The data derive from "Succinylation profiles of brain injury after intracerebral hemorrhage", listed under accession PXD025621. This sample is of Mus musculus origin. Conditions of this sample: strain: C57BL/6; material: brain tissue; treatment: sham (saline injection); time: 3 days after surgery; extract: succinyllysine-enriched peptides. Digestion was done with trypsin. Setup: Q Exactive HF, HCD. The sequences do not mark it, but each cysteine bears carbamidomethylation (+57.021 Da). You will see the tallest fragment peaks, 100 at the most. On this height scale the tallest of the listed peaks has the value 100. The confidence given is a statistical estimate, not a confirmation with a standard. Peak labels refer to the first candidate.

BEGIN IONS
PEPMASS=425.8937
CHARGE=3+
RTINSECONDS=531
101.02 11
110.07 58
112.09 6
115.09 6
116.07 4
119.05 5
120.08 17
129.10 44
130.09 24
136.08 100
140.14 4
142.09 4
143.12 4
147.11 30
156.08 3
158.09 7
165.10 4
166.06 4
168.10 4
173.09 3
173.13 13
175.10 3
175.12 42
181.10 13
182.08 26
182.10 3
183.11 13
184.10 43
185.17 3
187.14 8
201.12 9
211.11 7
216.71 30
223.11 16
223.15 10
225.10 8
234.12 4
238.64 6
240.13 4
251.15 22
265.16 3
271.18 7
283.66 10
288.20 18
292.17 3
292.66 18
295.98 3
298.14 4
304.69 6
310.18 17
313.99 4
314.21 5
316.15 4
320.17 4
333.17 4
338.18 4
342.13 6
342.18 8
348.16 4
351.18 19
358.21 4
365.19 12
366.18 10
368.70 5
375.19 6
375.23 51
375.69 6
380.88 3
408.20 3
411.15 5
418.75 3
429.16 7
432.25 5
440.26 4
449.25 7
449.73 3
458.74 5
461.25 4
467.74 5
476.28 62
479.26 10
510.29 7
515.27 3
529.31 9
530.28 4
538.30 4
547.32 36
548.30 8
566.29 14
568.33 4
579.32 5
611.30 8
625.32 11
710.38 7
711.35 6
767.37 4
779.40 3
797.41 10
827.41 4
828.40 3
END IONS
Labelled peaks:
- 136.08: imm. Y
- 476.28: y4
- 110.07: imm. H
- 375.23: y3
- 175.12: y1
- 547.32: y5
- 251.15: int LH
- 288.20: y2
- 566.29: b4
- 479.26: b3
- 797.41: y7
- 223.15: int LH-CO
- 201.12: a1
- 529.31: y5-H2O
- 225.10: int HS
- 710.38: y6
- 271.18: y2-NH3
- 158.09: y1-NH3
- 112.09: imm. R-NH3
- 238.64: y4^2
- 458.74: y8-H2O^2
- 467.74: y8^2
- 314.21: a2
- 320.17: int LHS-H2O
- 461.25: b3-H2O
- 538.30: a4
- 240.13: b3^2
- 358.21: y3-NH3
- 338.18: int LHS
- 173.09: int AT
- 779.40: y7-H2O
- 515.27: y9-H2O^2
- 265.16: y5-H2O^2
Assignment: K(succ)LHSYATSIR
Confidence: 90%
Modified residues: succinylation on K1
Molecular formula: C56H90N16O18
Calculated monoisotopic mass: 1274.6619 Da
Mass error: -2.1 ppm
Explained intensity: 47%
Bonds covered: 8 of 9
Source protein: Isocitrate dehydrogenase [NAD] subunit gamma 1, mitochondrial (Idh3g, P70404)
Observed mass: 1274.659 Da
Termini: one end was not made by the enzyme